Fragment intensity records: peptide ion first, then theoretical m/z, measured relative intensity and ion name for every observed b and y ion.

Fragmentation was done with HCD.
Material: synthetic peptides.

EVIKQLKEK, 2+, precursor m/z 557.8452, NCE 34
147.113  869 (y1)
229.118  579 (b2)
276.155  380 (y2)
387.248  200 (y6²⁺)
404.250  340 (y3)
443.790  320 (y7²⁺)
493.324  160 (y8²⁺)
517.334  240 (y4)
598.356  210 (b5)
645.393  669 (y5)
711.440  180 (b6)
773.488  999 (y6)
886.572  599 (y7)

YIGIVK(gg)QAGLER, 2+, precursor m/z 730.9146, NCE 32
175.119  160 (y1)
277.155  230 (b2)
304.162  80 (y2)
334.176  500 (b3)
447.260  70 (b4)
458.254  90 (y7²⁺)
458.766  50 (b7²⁺)
474.267  210 (y4)
507.788  150 (y8²⁺)
545.304  260 (y5)
592.841  140 (y10²⁺)
649.383  100 (y11²⁺)
673.363  440 (y6)
915.501  779 (y7)
1014.569  979 (y8)
1127.653  100 (y9)
1184.675  999 (y10)
1297.759  60 (y11)

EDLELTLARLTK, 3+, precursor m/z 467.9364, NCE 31
147.113  220 (y1)
245.077  130 (b2)
248.160  90 (y2)
259.176  20 (y4²⁺)
294.695  60 (y5²⁺)
351.237  220 (y6²⁺)
358.161  70 (b3)
361.245  30 (y3)
401.761  799 (y7²⁺)
458.303  999 (y8²⁺)
517.346  80 (y4)
521.282  40 (b9²⁺)
522.824  669 (y9²⁺)
579.366  200 (y10²⁺)
588.383  559 (y5)
636.880  130 (y11²⁺)
701.467  460 (y6)
802.515  599 (y7)
915.599  130 (y8)
1044.641  40 (y9)

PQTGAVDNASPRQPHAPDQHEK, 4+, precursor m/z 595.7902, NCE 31
147.113  304 (y1)
226.119  782 (b2)
276.155  87 (y2)
327.166  130 (b3)
377.180  304 (y6²⁺)
412.698  174 (y7²⁺)
455.225  87 (b5)
519.590  434 (b15³⁺)
529.754  87 (y9²⁺)
541.273  217 (y4)
543.269  261 (b16³⁺)
554.293  87 (b6)
571.280  174 (y15³⁺)
609.622  87 (y16³⁺)
613.963  87 (b18³⁺)
642.645  217 (y17³⁺)
661.826  217 (b13²⁺)
666.324  261 (y18³⁺)
669.320  174 (b7)
685.331  304 (y19³⁺)
702.335  87 (b20³⁺)
710.352  87 (b14²⁺)
719.014  999 (y20³⁺)
720.361  304 (y12²⁺)
745.349  174 (b21³⁺)
753.353  825 (y6)
761.700  87 (y21³⁺)
763.877  348 (y13²⁺)
778.882  130 (b15²⁺)
783.363  87 (b8)
799.395  174 (y14²⁺)
814.400  130 (b16²⁺)
824.390  261 (y7)
856.417  217 (y15²⁺)
913.930  434 (y16²⁺)
963.464  174 (y17²⁺)
1027.494  130 (y19²⁺)

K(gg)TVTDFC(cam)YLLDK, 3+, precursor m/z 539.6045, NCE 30
147.113  220 (y1)
262.140  350 (y2)
326.189  90 (y5²⁺)
344.193  100 (b2)
375.224  400 (y3)
403.706  50 (b6²⁺)
406.205  170 (y6²⁺)
443.261  190 (b3)
479.739  50 (y7²⁺)
483.721  30 (b7²⁺)
488.308  410 (y4)
544.309  90 (b4)
651.371  999 (y5)
659.336  729 (b5)
806.404  360 (b6)
811.402  539 (y6)
958.470  120 (y7)
966.435  120 (b7)
1073.497  70 (y8)
1129.498  50 (b8)
1174.545  40 (y9)

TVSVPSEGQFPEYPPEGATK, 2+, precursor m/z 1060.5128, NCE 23
147.113  10 (y1)
201.123  60 (b2)
248.160  20 (y2)
288.155  50 (b3)
376.219  30 (y4)
387.224  70 (b4)
602.314  20 (y6)
682.330  20 (y12²⁺)
699.367  509 (y7)
862.430  60 (y8)
867.404  999 (y16²⁺)
885.431  40 (b9)
916.939  130 (y17²⁺)
960.455  140 (y18²⁺)
1032.500  130 (b10)
1088.526  320 (y10)
1235.594  80 (y11)
1258.595  20 (b12)
1363.653  10 (y12)
1420.674  60 (y13)
1421.658  150 (b13)
1733.802  90 (y16)

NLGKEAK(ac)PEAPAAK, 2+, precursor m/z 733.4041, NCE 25
147.113  110 (y1)
218.150  30 (y2)
228.134  130 (b2)
285.156  40 (b3)
386.240  450 (y4)
413.251  90 (b4)
457.277  240 (y5)
542.293  150 (b5)
591.330  160 (y11²⁺)
613.330  170 (b6)
619.841  699 (y12²⁺)
660.351  60 (b13²⁺)
676.383  120 (y13²⁺)
683.372  999 (y7)
783.436  699 (b7)
853.478  280 (y8)
924.515  400 (y9)
1009.531  150 (b9)
1053.557  569 (y10)
1080.568  310 (b10)
1181.652  50 (y11)
1238.674  150 (y12)
1248.658  60 (b12)
1319.695  40 (b13)

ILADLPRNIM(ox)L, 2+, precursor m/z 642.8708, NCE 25
227.175  579 (b2)
279.137  150 (y2)
298.213  100 (b3)
392.221  10 (y3)
413.239  330 (b4)
436.755  10 (y7²⁺)
447.264  10 (b8²⁺)
503.806  50 (b9²⁺)
526.324  150 (b5)
529.787  60 (y9²⁺)
577.324  190 (b10²⁺)
586.329  80 (y10²⁺)
662.365  30 (y5)
759.418  879 (y6)
872.502  190 (y7)
893.520  30 (b8)
987.529  300 (y8)
1006.604  170 (b9)
1058.566  999 (y9)
1153.640  20 (b10)
1171.650  100 (y10)

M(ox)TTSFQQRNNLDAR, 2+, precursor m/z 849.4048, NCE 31
175.119  70 (y1)
246.156  999 (y2)
249.090  20 (b2)
361.183  20 (y3)
588.310  10 (y5)
674.839  20 (y11²⁺)
702.353  40 (y6)
725.363  30 (y12²⁺)
775.887  30 (y13²⁺)
1452.654  230 (b12)

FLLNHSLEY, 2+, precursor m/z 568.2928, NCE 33
182.081  999 (y1)
261.160  460 (b2)
311.124  60 (y2)
313.176  10 (b5²⁺)
356.692  50 (b6²⁺)
374.244  30 (b3)
477.756  20 (b8²⁺)
488.287  30 (b4)
625.346  150 (b5)
648.299  190 (y5)
712.378  360 (b6)
762.342  110 (y6)
825.462  230 (b7)
875.426  370 (y7)
954.504  300 (b8)
988.510  100 (y8)

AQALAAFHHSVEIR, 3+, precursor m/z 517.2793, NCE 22
200.103  320 (b2)
271.140  120 (b3)
288.203  30 (y2)
384.224  30 (b4)
439.236  20 (y7²⁺)
512.770  40 (y8²⁺)
517.762  30 (b10²⁺)
548.288  80 (y9²⁺)
583.807  230 (y10²⁺)
603.346  10 (y5)
631.817  20 (b12²⁺)
640.349  270 (y11²⁺)
675.867  999 (y12²⁺)
740.405  20 (y6)

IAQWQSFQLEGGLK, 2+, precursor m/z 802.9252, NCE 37
147.113  330 (y1)
185.128  500 (b2)
260.197  120 (y2)
313.187  639 (b3)
317.218  200 (y3)
374.240  999 (y4)
499.266  120 (b4)
503.282  639 (y5)
616.366  629 (y6)
627.325  30 (b5)
744.425  220 (y7)
746.383  20 (y13²⁺)
891.493  370 (y8)
978.525  769 (y9)
1106.584  260 (y10)
1292.663  230 (y11)

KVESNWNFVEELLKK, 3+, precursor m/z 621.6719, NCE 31
147.113  260 (y1)
275.208  180 (y2)
372.687  70 (b6²⁺)
388.292  90 (y3)
429.709  130 (b7²⁺)
429.768  170 (y7²⁺)
501.376  80 (y4)
503.243  140 (b8²⁺)
503.303  90 (y8²⁺)
558.288  130 (b5)
560.324  60 (y9²⁺)
630.419  210 (y5)
744.367  240 (b6)
759.461  999 (y6)
858.410  460 (b7)
858.529  460 (y7)
1005.479  150 (b8)
1005.598  150 (y8)
1119.641  90 (y9)